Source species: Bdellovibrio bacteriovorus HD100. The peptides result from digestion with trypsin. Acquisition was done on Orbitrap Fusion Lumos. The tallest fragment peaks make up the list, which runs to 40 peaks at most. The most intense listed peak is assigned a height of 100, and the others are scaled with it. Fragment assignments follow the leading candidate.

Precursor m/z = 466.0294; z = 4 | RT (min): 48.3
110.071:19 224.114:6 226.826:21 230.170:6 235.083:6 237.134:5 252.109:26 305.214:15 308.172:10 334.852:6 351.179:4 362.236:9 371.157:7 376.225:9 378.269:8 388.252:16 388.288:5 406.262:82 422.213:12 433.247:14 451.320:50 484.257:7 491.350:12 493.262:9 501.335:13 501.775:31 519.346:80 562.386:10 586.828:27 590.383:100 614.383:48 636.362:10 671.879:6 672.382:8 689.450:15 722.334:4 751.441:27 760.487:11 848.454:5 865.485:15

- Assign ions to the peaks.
  y1 +K[+304.2071] = 451.320, y2 +Y = 614.383, y3 +H = 751.441, y3++ = 376.225, y4 +N = 865.485, y4++ = 433.247, y5++ +H = 501.775, y5+++ = 334.852, y7++ +AV = 586.828, y8++ +V = 636.362, y9++ +A = 671.879, b1 +[+304.2071]-T = 406.262, b2 +L = 519.346, b3 +A = 590.383, b4 +V = 689.450, b5 +A = 760.487, y4-NH3 = 848.454, y5-NH3++ = 493.262, b2-H2O = 501.335, a1 = 378.269, a2 = 491.350, a3 = 562.386, int HN-CO = 224.114, int VH = 237.134, int HN = 252.109, int AVH = 308.172, int VHN = 351.179, int AVHN = 422.213, imm(H) = 110.071, whole tag = 305.214, y9++ iso1 = 672.382

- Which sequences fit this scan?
  [+304.2071]-TLAVAVHNHYK[+304.2071] [99%]